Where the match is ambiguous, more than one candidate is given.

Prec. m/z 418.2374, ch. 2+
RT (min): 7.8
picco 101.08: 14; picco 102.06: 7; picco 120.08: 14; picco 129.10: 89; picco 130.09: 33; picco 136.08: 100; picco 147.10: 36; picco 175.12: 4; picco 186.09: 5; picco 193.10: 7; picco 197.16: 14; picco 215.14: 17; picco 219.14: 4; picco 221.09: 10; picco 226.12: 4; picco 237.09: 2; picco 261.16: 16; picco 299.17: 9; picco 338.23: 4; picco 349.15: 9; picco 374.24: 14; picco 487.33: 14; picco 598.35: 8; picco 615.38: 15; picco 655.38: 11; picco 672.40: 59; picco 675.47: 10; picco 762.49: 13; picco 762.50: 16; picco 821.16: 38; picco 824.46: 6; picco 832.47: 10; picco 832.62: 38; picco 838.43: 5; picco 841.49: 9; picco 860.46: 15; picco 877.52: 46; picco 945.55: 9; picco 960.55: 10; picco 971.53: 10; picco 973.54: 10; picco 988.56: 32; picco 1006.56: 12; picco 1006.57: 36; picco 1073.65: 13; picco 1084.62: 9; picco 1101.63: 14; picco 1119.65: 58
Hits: {"YGQLLNK": 0.99}
Mass error: +0.4 ppm | Bond coverage: 5 of 6 | Observed mass: 834.460 Da | Termini: one end was not made by the enzyme
Peak annotations:
- y1-18, 129.10
- y1-17, 130.09
- immonium Y, 136.08
- a2, 193.10
- b2, 221.09
- y2, 261.16
- int. GQL, 299.17
- b3, 349.15
- y3, 374.24
- y4, 487.33
- y5-17, 598.35
- y5, 615.38
- y6-17, 655.38
- y6, 672.40

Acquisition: Cleaved with trypsin.